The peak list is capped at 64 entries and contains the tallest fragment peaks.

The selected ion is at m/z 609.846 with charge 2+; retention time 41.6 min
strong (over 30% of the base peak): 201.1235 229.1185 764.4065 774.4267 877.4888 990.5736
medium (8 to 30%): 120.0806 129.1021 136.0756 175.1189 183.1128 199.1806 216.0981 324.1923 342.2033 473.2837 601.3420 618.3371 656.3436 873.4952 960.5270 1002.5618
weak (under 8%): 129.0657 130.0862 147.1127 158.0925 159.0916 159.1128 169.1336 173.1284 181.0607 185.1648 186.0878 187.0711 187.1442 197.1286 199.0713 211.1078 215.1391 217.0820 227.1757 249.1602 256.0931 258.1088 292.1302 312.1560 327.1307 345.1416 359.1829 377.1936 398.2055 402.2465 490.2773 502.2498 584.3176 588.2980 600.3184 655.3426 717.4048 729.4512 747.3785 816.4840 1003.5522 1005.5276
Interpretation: EVLIYQANLR
Match probability: 0.99
Bonds covered: 7 of 9
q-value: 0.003
Measured neutral mass: 1217.677 Da
Order not fixed by the main ion series: E1-V2, N8-L9
Fragment annotation: 175.1189 y1 | 402.2465 y3 | 473.2837 y4 | 601.3420 y5 | 764.4065 y6 | 877.4888 y7 | 990.5736 y8 | 229.1185 b2 | 342.2033 b3 | 158.0925 y1-NH3 | 584.3176 y5-NH3 | 747.3785 y6-NH3 | 211.1078 b2-H2O | 324.1923 b3-H2O | 201.1235 a2 | 186.0878 internal AN | 199.1806 internal LI-CO | 227.1757 internal LI | 292.1302 internal YQ | 136.0756 Imm-Y

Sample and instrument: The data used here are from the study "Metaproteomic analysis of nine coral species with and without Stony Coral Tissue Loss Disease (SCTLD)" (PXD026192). Sample conditions: organism: Meandrina meandrites; material: coral nubbin (tissue with skeleton). enzyme=trypsin. Data acquired on Orbitrap Fusion Lumos.